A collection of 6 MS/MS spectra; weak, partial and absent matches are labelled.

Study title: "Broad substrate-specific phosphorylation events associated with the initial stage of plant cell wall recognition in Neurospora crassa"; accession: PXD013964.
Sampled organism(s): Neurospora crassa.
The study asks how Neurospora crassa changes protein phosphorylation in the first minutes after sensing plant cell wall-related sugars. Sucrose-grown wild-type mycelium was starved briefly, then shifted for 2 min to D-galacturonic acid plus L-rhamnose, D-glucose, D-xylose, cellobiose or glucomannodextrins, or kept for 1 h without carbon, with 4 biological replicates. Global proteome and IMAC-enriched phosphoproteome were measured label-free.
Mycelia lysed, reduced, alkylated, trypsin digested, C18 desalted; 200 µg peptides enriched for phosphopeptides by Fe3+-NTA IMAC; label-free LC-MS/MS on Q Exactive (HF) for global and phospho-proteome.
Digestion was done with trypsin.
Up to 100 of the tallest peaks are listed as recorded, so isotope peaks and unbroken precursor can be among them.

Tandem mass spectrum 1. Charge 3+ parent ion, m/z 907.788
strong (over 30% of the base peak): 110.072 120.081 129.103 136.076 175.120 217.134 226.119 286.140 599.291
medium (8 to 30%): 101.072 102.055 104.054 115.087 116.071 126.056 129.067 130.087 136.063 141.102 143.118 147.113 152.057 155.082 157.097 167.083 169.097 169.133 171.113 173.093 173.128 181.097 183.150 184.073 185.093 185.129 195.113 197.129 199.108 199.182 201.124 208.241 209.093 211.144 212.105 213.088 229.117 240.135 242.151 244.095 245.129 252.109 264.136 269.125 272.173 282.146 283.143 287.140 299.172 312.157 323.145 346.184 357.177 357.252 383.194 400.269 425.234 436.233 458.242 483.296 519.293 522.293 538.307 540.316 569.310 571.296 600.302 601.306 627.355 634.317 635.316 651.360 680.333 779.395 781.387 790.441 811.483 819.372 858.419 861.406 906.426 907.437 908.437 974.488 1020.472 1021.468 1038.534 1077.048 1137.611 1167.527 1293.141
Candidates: {"GLDLAPPPPSPDT(+79.97)PFPWEGKGPPAAK isolated at M+2": 0.40, "GLDLAPPPPS(+79.97)PDTPFPWEGKGPPAAK isolated at M+2": 0.20}
Observed mass: 2720.342 Da (M+2 peak)
Fragment assignments, assuming the first: 102.055 immonium E, 120.081 immonium F, 129.103 y(1)-H2O, 130.087 y(1)-NH3, 143.118 a(2), 147.113 y(1), 171.113 b(2), 201.124 y(2)-NH3, 240.135 PAA internal, 242.151 y(5) 2+, 264.136 PPS-H2O internal, 282.146 PPS internal, 286.140 b(3), 483.296 y(5), 540.316 y(6), 569.310 y(11) 2+, 1137.611 y(11)

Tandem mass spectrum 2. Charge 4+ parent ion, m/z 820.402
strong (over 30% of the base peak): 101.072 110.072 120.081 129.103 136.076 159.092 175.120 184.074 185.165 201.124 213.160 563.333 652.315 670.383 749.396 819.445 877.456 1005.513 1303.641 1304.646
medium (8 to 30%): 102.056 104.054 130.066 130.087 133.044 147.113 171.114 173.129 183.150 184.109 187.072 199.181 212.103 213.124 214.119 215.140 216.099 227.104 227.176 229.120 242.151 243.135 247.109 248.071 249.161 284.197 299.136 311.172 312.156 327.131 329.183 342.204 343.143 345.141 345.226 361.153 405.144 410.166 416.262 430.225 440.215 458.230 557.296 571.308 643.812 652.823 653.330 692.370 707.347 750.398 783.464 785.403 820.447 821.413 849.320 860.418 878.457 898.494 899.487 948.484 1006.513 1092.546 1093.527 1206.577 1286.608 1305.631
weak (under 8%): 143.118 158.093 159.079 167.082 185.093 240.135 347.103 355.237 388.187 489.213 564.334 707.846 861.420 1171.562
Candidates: {"VLESQLIDITGMDAC(+57.02)SLQPNSGAQGEFAGLR isolated at M+1": 0.98}
Monoisotopic mass: 3276.5755 Da
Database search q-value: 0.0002
Observed mass: 3277.579 Da (M+1 peak)
Fragment assignments: 101.072 immonium Q, 102.056 immonium E, 104.054 immonium M, 120.081 immonium F, 133.044 immonium C(cam), 143.118 GL-CO internal, 158.093 y(1)-NH3, 171.114 GL internal, 173.129 SL-CO internal, 175.120 y(1), 184.109 PN-CO internal, 185.165 a(2), 187.072 DA internal, 199.181 LI-CO internal, 201.124 SL internal, 212.103 PN internal, 213.160 b(2), 215.140 IT internal, 216.099 SQ internal, 227.176 LI internal, 229.120 ID internal, 242.151 QL internal, 243.135 LE internal, 248.071 C(+57.02)S internal, 299.136 PNS internal, 311.172 SQL-H2O internal, 327.131 ESQ-H2O internal, 329.183 SQL internal, 342.204 b(3), 343.143 C(+57.02)SL-H2O internal, 345.141 ESQ internal, 345.226 y(3), 347.103 DAC(+57.02) internal, 355.237 QLI internal, 361.153 C(+57.02)SL internal, 405.144 TGMD internal, 416.262 y(4), 430.225 y(8)-H2O 2+, 489.213 C(+57.02)SLQ internal, 557.296 b(5), 563.333 y(5), 564.334 y(5) isotope, 643.812 y(13)-NH3 2+, 652.315 y(13) 2+, 670.383 b(6), 692.370 y(6), 707.347 y(14)-H2O 2+, 707.846 y(14)-H2O 2+ isotope, 749.396 y(7), 750.398 y(7) isotope, 783.464 b(7), 860.418 y(8)-NH3, 861.420 y(8)-NH3 isotope, 877.456 y(8), 878.457 y(8) isotope, 898.494 b(8), 948.484 y(9), 1005.513 y(10), 1006.513 y(10) isotope, 1092.546 y(11), 1206.577 y(12), 1286.608 y(13)-NH3, 1303.641 y(13), 1304.646 y(13) isotope

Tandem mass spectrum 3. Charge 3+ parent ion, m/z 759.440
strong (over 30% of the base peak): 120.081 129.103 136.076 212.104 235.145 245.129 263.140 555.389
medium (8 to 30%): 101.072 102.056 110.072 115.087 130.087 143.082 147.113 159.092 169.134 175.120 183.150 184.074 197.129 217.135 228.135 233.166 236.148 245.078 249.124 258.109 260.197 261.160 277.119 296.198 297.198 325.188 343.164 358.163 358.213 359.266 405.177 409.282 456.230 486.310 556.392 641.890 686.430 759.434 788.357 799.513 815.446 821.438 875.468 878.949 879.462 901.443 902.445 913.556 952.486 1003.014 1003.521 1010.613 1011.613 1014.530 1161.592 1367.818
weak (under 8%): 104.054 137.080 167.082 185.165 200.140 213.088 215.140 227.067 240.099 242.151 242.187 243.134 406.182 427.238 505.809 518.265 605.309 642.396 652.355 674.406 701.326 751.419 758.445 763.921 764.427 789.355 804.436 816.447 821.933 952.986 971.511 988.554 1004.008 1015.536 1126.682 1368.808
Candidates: {"YVFEQLKPFLPNIMPVVIK isolated at M+1": 0.98}
Monoisotopic mass: 2274.2850 Da
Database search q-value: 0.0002
Observed mass: 2275.298 Da (M+1 peak)
Fragment assignments: 101.072 immonium Q, 102.056 immonium E, 104.054 immonium M, 120.081 immonium F, 129.103 y(1)-H2O, 130.087 y(1)-NH3, 136.076 immonium Y, 137.080 immonium Y isotope, 147.113 y(1), 235.145 a(2), 236.148 a(2) isotope, 242.187 y(2)-H2O, 245.129 b(2)-H2O, 260.197 y(2), 263.140 b(2), 296.198 PVV internal, 297.198 PVV internal isotope, 325.188 LPN internal, 358.213 PFL internal, 359.266 y(3), 405.177 FEQ internal, 406.182 FEQ internal isotope, 409.282 PVVI internal, 427.238 MPVV internal, 456.230 PNIM internal, 486.310 LKPF internal, 505.809 y(9) 2+, 518.265 FEQL internal, 555.389 y(5), 556.392 y(5) isotope, 652.355 PNIMPV internal, 686.430 y(6), 799.513 y(7), 913.556 y(8), 1010.613 y(9), 1011.613 y(9) isotope, 1367.818 y(12)

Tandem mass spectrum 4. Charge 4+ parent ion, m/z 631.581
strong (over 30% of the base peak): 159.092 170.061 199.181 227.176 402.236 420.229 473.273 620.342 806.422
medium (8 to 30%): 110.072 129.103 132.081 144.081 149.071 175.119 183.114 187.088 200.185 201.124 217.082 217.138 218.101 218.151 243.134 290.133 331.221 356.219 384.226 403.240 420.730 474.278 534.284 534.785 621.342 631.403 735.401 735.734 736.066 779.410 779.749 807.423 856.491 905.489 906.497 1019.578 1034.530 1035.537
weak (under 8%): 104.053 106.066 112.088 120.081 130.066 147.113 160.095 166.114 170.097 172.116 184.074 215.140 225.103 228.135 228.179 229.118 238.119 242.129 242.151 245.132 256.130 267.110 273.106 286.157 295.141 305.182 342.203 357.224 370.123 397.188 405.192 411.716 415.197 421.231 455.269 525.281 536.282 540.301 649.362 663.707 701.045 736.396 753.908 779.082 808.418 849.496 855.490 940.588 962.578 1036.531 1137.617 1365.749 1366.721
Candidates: {"WMSEVLNRPLIDLDHELERR isolated at M+2": 0.85}
Monoisotopic mass: 2520.2907 Da
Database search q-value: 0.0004
Observed mass: 2522.295 Da (M+2 peak)
Fragment assignments: 104.053 immonium M, 110.072 immonium H, 112.088 immonium R-NH3, 159.092 immonium W, 160.095 immonium W isotope, 166.114 y(2) 2+, 175.119 y(1), 290.133 a(2), 331.221 y(2), 342.203 EVL internal, 411.716 y(6)-NH3 2+, 420.229 y(6) 2+, 420.730 y(6) 2+ isotope, 421.231 y(6) 2+ 2nd isotope, 525.281 y(8)-H2O 2+, 534.284 y(8) 2+, 534.785 y(8) 2+ isotope, 735.401 y(18) 3+, 735.734 y(18) 3+ isotope, 736.066 y(18) 3+ 2nd isotope, 736.396 y(18) 3+ 3rd isotope, 779.082 y(19) 3+, 779.410 y(19) 3+ isotope, 779.749 y(19) 3+ 2nd isotope

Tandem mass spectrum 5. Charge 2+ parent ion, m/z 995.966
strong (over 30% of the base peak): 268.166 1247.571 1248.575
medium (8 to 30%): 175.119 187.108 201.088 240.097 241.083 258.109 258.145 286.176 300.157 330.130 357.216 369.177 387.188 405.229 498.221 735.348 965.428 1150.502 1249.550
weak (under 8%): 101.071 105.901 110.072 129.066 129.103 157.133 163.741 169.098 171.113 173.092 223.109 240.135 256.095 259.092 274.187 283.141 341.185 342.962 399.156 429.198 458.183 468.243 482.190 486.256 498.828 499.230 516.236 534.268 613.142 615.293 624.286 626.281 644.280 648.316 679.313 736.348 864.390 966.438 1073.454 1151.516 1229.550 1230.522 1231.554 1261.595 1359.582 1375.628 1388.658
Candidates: {"VSVAEEQPGQTESNEMVR isolated at M+1": 0.99}
Monoisotopic mass: 1988.9109 Da
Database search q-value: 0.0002
Observed mass: 1989.917 Da (M+1 peak)
Fragment assignments: 101.071 immonium Q, 169.098 b(2)-H2O, 171.113 VA internal, 173.092 AE-CO internal, 175.119 y(1), 187.108 b(2), 201.088 AE internal, 240.097 EQ-H2O internal, 240.135 SVA-H2O internal, 241.083 EE-H2O internal, 258.109 EQ internal, 258.145 SVA internal, 259.092 EE internal, 268.166 b(3)-H2O, 274.187 y(2), 283.141 QPG internal, 286.176 b(3), 300.157 VAE internal, 330.130 AEE internal, 357.216 b(4), 387.188 SVAE internal, 405.229 y(3), 429.198 VAEE internal, 468.243 b(5)-H2O, 486.256 b(5), 534.268 y(4), 615.293 b(6), 624.286 y(11) 2+, 648.316 y(5), 679.313 y(12)-H2O 2+, 735.348 y(6), 736.348 y(6) isotope, 864.390 y(7), 965.428 y(8), 966.438 y(8) isotope, 1150.502 y(10), 1229.550 y(11)-H2O, 1247.571 y(11), 1248.575 y(11) isotope, 1375.628 y(12)

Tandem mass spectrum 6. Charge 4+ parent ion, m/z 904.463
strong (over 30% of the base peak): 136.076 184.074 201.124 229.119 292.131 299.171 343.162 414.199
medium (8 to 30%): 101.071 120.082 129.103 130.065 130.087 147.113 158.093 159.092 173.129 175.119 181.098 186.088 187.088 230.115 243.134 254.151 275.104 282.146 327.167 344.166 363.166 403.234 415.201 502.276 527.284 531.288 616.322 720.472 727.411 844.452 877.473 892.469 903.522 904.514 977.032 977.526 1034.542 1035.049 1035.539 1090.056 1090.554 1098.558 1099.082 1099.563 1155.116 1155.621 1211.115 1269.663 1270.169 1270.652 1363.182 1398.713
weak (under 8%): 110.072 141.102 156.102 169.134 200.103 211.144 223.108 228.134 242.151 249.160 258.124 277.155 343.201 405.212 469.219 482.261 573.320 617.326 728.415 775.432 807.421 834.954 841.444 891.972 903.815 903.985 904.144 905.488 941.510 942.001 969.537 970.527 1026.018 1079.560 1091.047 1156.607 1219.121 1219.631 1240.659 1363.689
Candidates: {"DINALYQAWTQLQDAVNSLIDRDKNPVQGAAGK isolated at M+2": 0.70, "DINALYQAWTQ(+0.98)LQDAVNSLIDRDKNPVQGAAGK isolated at M+1": 0.15, "DINALYQ(+0.98)AWTQLQDAVNSLIDRDKNPVQGAAGK isolated at M+1": 0.10}
Observed mass: 3613.823 Da (M+2 peak)
Fragment assignments, assuming the first: 101.071 immonium Q, 129.103 y(1)-H2O, 130.087 y(1)-NH3, 136.076 immonium Y, 147.113 y(1), 158.093 NA-CO internal, 159.092 immonium W, 186.088 NA internal, 200.103 QA internal, 201.124 a(2), 228.134 IN internal, 229.119 b(2), 230.115 TQ internal, 242.151 QL internal, 249.160 LY-CO internal, 258.124 AW internal, 277.155 LY internal, 292.131 YQ internal, 299.171 INA internal, 343.162 b(3), 344.166 b(3) isotope, 363.166 YQA internal, 403.234 y(5), 405.212 LYQ internal, 414.199 b(4), 415.201 b(4) isotope, 527.284 b(5), 531.288 y(6), 727.411 y(8), 728.415 y(8) isotope, 834.954 y(16) 2+, 841.444 y(9), 891.972 y(17) 2+, 892.469 y(17) 2+ isotope, 941.510 y(18) 2+, 969.537 y(10), 977.032 y(19) 2+, 977.526 y(19) 2+ isotope, 1026.018 y(20)-NH3 2+, 1034.542 y(20) 2+, 1035.049 y(20) 2+ isotope, 1090.056 y(21)-NH3 2+, 1090.554 y(21)-NH3 2+ isotope, 1091.047 y(21)-NH3 2+ 2nd isotope, 1098.558 y(21) 2+, 1155.116 y(22) 2+, 1155.621 y(22) 2+ isotope, 1219.121 y(23) 2+, 1219.631 y(23) 2+ isotope, 1240.659 y(12), 1269.663 y(24) 2+, 1270.169 y(24) 2+ isotope